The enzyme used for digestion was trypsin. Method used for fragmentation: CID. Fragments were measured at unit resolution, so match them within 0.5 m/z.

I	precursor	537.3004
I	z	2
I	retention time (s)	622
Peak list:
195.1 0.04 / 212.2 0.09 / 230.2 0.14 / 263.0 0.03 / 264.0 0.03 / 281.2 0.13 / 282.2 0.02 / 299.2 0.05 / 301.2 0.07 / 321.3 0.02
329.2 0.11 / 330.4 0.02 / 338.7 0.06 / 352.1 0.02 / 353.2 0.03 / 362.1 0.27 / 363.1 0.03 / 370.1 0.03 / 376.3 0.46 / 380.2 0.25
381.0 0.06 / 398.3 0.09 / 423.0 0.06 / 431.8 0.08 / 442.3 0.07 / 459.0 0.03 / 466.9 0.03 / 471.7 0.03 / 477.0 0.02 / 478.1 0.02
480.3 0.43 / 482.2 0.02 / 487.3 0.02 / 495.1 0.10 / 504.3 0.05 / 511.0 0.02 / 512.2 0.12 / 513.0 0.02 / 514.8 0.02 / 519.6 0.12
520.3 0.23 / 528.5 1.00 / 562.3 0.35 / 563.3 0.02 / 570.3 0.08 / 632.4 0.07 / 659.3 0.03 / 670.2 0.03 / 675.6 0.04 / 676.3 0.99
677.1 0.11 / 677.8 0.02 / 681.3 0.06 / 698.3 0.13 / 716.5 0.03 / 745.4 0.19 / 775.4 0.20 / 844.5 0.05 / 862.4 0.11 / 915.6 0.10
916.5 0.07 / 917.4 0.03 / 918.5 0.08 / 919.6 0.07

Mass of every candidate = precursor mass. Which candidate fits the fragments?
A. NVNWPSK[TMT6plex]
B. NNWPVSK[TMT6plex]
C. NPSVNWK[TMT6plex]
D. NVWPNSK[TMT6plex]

NPSVNWK[TMT6plex], labeled C.

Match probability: 99%
Fragment annotation:
precursor-H2O++: 528.5
y3+: 676.3
y1+: 376.3
y6++: 480.3
y2+: 562.3
b4-H2O+: 380.2
y4+: 775.4
b6+: 698.3
b3-H2O+: 281.2
b5+: 512.2
y5+: 862.4
b5-NH3+: 495.1
b4+: 398.3
b2+: 212.2
y5++: 431.8
b6-NH3+: 681.3
y5-H2O+: 844.5
b3+: 299.2
b2-NH3+: 195.1
a6+: 670.2
y3-NH3+: 659.3
b5+ 13C: 513.0
y2+ 13C: 563.3